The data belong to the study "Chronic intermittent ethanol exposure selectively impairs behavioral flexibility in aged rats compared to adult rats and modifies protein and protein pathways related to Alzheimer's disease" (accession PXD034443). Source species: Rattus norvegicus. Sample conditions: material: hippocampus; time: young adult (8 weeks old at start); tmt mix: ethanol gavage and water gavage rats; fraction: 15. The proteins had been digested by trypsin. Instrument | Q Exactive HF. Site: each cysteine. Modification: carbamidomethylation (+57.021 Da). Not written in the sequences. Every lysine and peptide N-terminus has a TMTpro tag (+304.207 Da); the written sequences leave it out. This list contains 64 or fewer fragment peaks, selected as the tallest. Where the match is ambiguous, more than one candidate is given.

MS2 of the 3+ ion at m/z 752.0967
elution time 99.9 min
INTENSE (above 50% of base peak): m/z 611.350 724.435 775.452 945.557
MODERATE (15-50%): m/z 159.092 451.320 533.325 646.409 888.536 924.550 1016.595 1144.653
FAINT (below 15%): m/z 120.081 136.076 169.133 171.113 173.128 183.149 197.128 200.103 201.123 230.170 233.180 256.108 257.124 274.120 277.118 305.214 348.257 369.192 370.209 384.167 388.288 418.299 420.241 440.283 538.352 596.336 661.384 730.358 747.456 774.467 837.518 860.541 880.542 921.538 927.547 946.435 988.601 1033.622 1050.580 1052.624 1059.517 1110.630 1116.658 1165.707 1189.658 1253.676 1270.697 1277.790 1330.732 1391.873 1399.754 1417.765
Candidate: DILEIGAQWSILCK 99%
Modifications: only the fixed ones | Monoisotopic mass: 2253.2688 Da | Error: -0.2 ppm | Explained intensity: 80% | Cleavages seen: 13 of 13 | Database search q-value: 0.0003 | Taxon: Rattus norvegicus | Neutral mass: 2253.268 Da | Residues whose order the peaks leave open: none
Ions assigned: imm W = 159.092 | int. IG = 171.113 | int. SI-CO = 173.128 | int. AQ = 200.103 | int. SI = 201.123 | int. WS-H2O = 256.108 | int. GAQ = 257.124 | int. WS = 274.120 | intact tag = 305.214 | int. IGAQ = 370.209 | b(1) = 420.241 | y(1) = 451.320 | b(2) = 533.325 | y(2) = 611.350 | b(3) = 646.409 | y(3) = 724.435 | a(4) = 747.456 | b(4) = 775.452 | y(4) = 837.518 | a(5) = 860.541 | b(5) = 888.536 | y(5) = 924.550 | b(6)-H2O = 927.547 | b(6) = 945.557 | a(7) = 988.601 | b(7) = 1016.595 | y(6) = 1110.630 | a(8) = 1116.658 | b(8) = 1144.653 | b(9) = 1330.732 | b(10)-H2O = 1399.754 | b(10) = 1417.765